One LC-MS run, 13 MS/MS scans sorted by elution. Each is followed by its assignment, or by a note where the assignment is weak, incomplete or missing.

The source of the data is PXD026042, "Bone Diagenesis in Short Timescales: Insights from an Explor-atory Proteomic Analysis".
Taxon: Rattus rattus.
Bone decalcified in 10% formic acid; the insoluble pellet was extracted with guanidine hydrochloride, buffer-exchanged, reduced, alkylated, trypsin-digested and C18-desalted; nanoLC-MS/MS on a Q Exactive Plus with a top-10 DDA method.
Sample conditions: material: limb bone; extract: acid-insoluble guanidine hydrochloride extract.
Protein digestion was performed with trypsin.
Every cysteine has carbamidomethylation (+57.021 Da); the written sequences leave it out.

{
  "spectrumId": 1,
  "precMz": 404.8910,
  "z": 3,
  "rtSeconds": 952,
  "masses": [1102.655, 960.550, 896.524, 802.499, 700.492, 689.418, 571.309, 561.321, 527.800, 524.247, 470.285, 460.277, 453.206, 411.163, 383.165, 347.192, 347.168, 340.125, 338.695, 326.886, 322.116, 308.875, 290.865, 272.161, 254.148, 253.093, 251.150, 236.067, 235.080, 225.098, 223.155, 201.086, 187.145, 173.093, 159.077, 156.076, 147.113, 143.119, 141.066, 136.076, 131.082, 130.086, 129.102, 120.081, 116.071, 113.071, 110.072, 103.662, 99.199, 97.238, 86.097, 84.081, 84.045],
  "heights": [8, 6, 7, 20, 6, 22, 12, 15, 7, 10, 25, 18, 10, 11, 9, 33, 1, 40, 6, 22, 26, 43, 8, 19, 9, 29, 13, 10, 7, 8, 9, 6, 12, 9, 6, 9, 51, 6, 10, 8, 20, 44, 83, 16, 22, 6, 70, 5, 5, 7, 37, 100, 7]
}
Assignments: 147.113 y1, 347.192 y3, 460.277 y4, 561.321 y5, 689.418 y6, 802.499 y7, 470.285 y8^2+, 527.800 y9^2+, 571.309 y10^2+, 159.077 b2, 411.163 b4, 524.247 b5, 129.102 y1-H2O, 130.086 y1-NH3, 272.161 y2-H2O, 141.066 b2-H2O, 131.082 a2, 383.165 a4, 173.093 GE(+14.02)-CO internal, 201.086 GE(+14.02) internal, 223.155 HL-CO internal, 225.098 DH-CO internal, 251.150 HL internal, 253.093 DH internal, 322.116 SDH-H2O internal, 340.125 SDH internal, 453.206 SDHL internal, 84.081 immonium K-NH3, 86.097 immonium L/I, 110.072 immonium H
Candidates, best first: {"ASDHLKTLGE(+14.02)K": "probable, 90%"}
Molecular formula: C52H89N15O18; Error: +0.1 ppm

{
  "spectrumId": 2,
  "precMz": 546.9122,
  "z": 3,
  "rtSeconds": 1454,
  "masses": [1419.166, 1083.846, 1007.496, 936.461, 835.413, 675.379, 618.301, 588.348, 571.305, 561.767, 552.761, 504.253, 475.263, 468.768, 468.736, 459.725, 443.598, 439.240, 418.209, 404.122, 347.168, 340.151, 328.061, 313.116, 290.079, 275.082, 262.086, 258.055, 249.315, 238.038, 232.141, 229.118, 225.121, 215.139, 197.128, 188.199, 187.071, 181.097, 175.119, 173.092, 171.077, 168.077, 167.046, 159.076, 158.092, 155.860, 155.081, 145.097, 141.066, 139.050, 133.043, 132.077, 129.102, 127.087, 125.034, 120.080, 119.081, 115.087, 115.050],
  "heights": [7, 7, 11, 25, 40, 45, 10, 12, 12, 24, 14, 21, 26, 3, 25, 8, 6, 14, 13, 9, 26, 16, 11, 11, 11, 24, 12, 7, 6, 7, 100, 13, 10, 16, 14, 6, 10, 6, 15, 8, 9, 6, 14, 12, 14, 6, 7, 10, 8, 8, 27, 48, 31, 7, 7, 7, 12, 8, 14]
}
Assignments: 175.119 y1, 232.141 y2, 347.168 y3, 475.263 y4, 588.348 y5, 675.379 y6, 835.413 y7, 418.209 y7^2+, 936.461 y8, 468.736 y8^2+, 1007.496 y9, 504.253 y9^2+, 561.767 y10^2+, 618.301 y11^2+, 275.082 b2, 404.122 b3, 158.092 y1-NH3, 459.725 y8-H2O^2+, 552.761 y10-H2O^2+, 258.055 b2-NH3, 145.097 AT-CO internal, 155.081 AT-H2O internal, 159.076 DA-CO internal, 173.092 AT internal, 187.071 DA internal, 229.118 LD internal, 262.086 TC internal, 290.079 CE internal, 133.043 immonium C(cam)
Candidates, best first: {"NCELDATCSIKN(+0.98)GR": "secure, 99%"}
Molecular formula: C63H107N21O26S2; Error: +0.6 ppm

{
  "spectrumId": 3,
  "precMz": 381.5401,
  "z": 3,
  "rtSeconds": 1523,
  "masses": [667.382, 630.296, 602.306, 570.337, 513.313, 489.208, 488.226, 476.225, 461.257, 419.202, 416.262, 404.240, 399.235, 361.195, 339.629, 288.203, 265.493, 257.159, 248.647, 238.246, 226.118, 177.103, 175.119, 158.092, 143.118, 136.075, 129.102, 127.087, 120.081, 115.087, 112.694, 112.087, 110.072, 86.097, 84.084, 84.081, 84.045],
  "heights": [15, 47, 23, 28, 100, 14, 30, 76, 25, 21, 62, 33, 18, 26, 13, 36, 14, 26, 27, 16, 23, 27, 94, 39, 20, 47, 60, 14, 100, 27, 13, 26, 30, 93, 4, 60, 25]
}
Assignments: 175.119 y1, 288.203 y2, 416.262 y3, 513.313 y4, 257.159 y4^2+, 570.337 y5, 667.382 y6, 361.195 b3, 476.225 b4, 630.296 b6, 158.092 y1-NH3, 399.235 y3-NH3, 248.647 y4-NH3^2+, 461.257 y8-NH3^2+, 419.202 b8-H2O^2+, 177.103 a2, 602.306 a6, 226.118 PQ internal, 84.045 immonium Q-NH3, 86.097 immonium L/I, 112.087 immonium R-NH3, 120.081 immonium F
Candidates, best first: {"GFRDPGPQLR": "secure, 99%"}
Molecular formula: C50H79N17O14; Error: -0.7 ppm

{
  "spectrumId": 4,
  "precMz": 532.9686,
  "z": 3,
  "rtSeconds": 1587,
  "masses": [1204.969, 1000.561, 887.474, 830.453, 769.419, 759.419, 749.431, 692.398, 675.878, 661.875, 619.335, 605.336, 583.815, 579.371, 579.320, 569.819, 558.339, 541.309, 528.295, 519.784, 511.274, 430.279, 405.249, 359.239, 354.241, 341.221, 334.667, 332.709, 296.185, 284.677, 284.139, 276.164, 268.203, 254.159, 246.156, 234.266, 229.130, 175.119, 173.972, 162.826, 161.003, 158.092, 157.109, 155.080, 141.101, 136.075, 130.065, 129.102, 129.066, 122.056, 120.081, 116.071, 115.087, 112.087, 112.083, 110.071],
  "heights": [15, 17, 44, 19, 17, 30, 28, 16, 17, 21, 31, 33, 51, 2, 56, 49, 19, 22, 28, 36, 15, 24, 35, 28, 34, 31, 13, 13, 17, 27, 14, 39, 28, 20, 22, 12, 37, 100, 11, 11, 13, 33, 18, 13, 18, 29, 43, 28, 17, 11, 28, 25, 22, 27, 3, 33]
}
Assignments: 175.119 y1, 246.156 y2, 359.239 y3, 430.279 y4, 558.339 y5, 759.419 y7, 830.453 y8, 887.474 y9, 1000.561 y10, 157.109 b2^2+, 519.784 b9^2+, 583.815 b10^2+, 619.335 b11^2+, 675.878 b12^2+, 158.092 y1-NH3, 229.130 y2-NH3, 541.309 y5-NH3, 296.185 b2-NH3, 579.320 b4-NH3, 692.398 b5-NH3, 749.431 b6-NH3, 511.274 b9-NH3^2+, 129.066 GA internal, 284.139 PW internal, 112.087 immonium R-NH3
Candidates, best first: {"RRPWLGASNQALAR selected as M+1": "secure, 99%"}
Molecular formula: C69H114N26O18

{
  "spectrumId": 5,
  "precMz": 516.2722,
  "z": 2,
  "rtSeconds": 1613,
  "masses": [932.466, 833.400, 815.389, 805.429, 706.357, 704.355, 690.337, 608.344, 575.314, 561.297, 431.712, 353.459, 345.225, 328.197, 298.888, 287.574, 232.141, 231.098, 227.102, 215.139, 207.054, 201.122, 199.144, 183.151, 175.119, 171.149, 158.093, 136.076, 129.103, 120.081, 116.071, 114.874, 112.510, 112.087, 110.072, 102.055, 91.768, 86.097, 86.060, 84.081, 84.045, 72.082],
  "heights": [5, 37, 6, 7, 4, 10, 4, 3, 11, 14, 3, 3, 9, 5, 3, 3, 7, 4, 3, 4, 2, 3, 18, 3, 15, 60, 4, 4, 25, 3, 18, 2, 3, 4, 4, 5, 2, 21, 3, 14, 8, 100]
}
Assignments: 175.119 y1, 232.141 y2, 345.225 y3, 561.297 y5, 704.355 y6, 833.400 y7, 932.466 y8, 199.144 b2, 158.093 y1-NH3, 328.197 y3-NH3, 815.389 y7-H2O, 171.149 a2, 231.098 E(+14.02)S internal, 72.082 immonium V, 84.045 immonium E-H2O, 86.097 immonium L/I, 102.055 immonium E, 112.087 immonium R-NH3
Candidates, best first: {"VVEE(+14.02)SELGR": "uncertain, 40%", "VVE(+14.02)ESELGR": "outside chance, 25%", "VVEESE(+14.02)LGR": "outside chance, 20%"}

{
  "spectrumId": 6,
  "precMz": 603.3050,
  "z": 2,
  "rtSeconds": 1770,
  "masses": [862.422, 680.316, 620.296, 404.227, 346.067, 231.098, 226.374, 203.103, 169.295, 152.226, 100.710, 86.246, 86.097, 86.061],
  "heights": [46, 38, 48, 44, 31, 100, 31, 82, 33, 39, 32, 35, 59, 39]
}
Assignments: 404.227 y3, 620.296 y5, 862.422 y7, 231.098 b2, 203.103 a2, 86.097 immonium L/I
Candidates, best first: {"TELELSETQR": "favoured, 80%"}

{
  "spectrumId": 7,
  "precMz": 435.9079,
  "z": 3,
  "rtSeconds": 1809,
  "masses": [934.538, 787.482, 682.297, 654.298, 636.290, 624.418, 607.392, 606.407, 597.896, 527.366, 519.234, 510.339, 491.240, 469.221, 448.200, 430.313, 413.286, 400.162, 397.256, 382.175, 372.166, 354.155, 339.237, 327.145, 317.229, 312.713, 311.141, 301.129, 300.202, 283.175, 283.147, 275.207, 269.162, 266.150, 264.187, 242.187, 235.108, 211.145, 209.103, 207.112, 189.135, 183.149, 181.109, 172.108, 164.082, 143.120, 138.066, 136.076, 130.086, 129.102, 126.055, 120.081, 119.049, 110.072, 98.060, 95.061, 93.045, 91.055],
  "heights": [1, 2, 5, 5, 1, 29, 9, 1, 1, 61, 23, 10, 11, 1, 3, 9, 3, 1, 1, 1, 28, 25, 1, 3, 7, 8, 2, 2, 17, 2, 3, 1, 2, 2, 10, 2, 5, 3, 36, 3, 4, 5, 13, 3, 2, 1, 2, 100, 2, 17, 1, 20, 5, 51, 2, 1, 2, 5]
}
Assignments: 189.135 y1, 317.229 y2, 430.313 y3, 527.366 y4, 264.187 y4^2+, 624.418 y5, 312.713 y5^2+, 787.482 y6, 209.103 b2, 372.166 b3, 519.234 b4, 682.297 b5, 172.108 y1-NH3, 300.202 y2-NH3, 413.286 y3-NH3, 510.339 y4-NH3, 607.392 y5-NH3, 354.155 b3-H2O, 181.109 a2, 491.240 a4, 654.298 a5, 183.149 PL-CO internal, 207.112 AY-CO internal, 211.145 PL internal, 235.108 AY internal, 242.187 LK internal, 311.141 YF internal, 339.237 PLK internal, 382.175 AYF internal, 110.072 immonium H, 120.081 immonium F, 136.076 immonium Y
Candidates, best first: {"HAYFYPPLKR(+14.02)": "probable, 90%"}
Molecular formula: C65H92N16O13; Error: -0.8 ppm

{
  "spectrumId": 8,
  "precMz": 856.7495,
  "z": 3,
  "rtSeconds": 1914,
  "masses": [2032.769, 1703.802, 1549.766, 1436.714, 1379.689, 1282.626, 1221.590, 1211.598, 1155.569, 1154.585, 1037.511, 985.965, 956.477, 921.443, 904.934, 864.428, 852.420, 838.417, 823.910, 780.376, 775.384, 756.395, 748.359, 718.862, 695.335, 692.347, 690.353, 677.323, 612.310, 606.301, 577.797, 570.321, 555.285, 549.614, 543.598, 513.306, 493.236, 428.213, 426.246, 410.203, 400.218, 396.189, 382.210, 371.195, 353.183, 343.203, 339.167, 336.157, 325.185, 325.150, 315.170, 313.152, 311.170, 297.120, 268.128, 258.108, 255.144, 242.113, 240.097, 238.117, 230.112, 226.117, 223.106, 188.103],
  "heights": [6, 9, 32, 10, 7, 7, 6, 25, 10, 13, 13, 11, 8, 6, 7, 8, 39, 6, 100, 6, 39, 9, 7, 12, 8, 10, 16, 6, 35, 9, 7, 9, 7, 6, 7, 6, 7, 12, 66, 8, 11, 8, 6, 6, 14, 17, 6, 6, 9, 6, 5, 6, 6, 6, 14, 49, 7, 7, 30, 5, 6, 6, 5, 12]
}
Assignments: nothing assigned
Candidates, best first: unknown

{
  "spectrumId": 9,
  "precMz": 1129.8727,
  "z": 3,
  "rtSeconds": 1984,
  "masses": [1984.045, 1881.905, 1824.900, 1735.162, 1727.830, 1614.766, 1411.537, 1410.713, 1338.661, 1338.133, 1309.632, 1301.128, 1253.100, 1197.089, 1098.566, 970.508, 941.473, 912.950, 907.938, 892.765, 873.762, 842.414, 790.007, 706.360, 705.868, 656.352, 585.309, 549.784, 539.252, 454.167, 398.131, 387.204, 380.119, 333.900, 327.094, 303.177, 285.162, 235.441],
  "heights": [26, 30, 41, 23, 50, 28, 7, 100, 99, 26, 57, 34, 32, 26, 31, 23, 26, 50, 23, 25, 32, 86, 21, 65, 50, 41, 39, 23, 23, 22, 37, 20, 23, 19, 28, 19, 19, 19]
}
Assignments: 303.177 y3, 585.309 y6, 656.352 y7, 842.414 y9, 970.508 y10, 1098.566 y12, 549.784 y12^2+, 1410.713 y16, 705.868 y16^2+, 1727.830 y19, 1824.900 y20, 912.950 y20^2+, 1881.905 y21, 941.473 y21^2+, 1253.100 y28^2+, 1309.632 y29^2+, 1338.133 y30^2+, 1301.128 y29-NH3^2+, 327.094 b4-NH3, 398.131 b5-NH3
Candidates, best first: {"GNDGAVGAAGP(+15.99)P(+15.99)GPTGPTGPP(+15.99)GFP(+15.99)GAAGAKGEAGPQGAR": "outside chance, 20%", "GNDGAVGAAGPP(+15.99)GP(+15.99)TGPTGPP(+15.99)GFP(+15.99)GAAGAKGEAGPQGAR": "outside chance, 5%", "GNDGAVGAAGPP(+15.99)GPTGP(+15.99)TGPP(+15.99)GFP(+15.99)GAAGAKGEAGPQGAR": "outside chance, 5%"}

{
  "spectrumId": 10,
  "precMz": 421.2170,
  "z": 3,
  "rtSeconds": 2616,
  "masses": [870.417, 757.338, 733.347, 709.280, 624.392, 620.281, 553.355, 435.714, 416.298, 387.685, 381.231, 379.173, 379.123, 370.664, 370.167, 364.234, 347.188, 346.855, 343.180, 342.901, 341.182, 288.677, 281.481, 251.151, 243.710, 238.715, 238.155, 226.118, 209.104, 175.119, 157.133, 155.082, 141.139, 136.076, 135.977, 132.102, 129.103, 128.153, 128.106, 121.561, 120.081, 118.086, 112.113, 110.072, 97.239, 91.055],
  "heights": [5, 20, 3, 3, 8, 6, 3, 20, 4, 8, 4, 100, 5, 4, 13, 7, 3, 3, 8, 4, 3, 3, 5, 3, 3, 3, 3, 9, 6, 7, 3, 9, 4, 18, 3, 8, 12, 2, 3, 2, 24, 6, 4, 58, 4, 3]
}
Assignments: 132.102 y1, 757.338 b6, 379.173 b6^2+, 870.417 b7, 435.714 b7^2+, 370.167 b6-H2O^2+, 110.072 immonium H, 120.081 immonium F
Candidates, best first: {"HSRFNDIM(+15.99)LL": "outside chance, 30%"}

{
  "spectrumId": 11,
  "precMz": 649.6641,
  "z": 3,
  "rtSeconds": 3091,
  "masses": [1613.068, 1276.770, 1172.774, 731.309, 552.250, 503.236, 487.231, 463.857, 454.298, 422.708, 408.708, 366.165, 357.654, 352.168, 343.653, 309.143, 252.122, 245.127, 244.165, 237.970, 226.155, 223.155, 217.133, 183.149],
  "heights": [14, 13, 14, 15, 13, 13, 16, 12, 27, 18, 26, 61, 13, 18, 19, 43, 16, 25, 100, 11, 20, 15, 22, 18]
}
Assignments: 244.165 y2, 454.298 y4, 503.236 b4, 252.122 b4^2+, 309.143 b5^2+, 366.165 b6^2+, 422.708 b7^2+, 487.231 b8^2+, 226.155 y2-H2O, 357.654 b6-NH3^2+, 223.155 a2, 217.133 FP-CO internal, 245.127 FP internal
Candidates, best first: {"HLDHNNLEEFPFPLPK": "probable, 90%"}
Molecular formula: C91H131N23O25; Error: +0.9 ppm

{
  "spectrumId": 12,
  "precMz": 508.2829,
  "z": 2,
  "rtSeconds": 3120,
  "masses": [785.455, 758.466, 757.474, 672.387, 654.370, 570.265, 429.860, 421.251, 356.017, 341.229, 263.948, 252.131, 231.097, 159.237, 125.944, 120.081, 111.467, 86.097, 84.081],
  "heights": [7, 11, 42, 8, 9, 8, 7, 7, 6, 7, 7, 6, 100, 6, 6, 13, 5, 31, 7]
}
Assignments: 231.097 y2, 341.229 b3, 672.387 b6, 785.455 b7, 654.370 b6-H2O, 757.474 a7, 86.097 immonium L/I, 120.081 immonium F
Candidates, best first: {"ALRFPSLPD": "uncertain, 60%"}

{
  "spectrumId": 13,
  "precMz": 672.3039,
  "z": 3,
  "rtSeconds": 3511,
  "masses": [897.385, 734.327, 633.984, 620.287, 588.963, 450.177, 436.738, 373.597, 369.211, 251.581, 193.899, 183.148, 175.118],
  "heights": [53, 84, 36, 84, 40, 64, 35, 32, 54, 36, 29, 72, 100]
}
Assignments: 175.118 y1, 450.177 y3, 620.287 y5, 734.327 y6, 897.385 y7, 369.211 b4, 183.148 a2
Candidates, best first: {"PLGTPFDNEFYNGLCDR": "probable, 90%"}
Molecular formula: C89H127N23O29S; Error: +0.4 ppm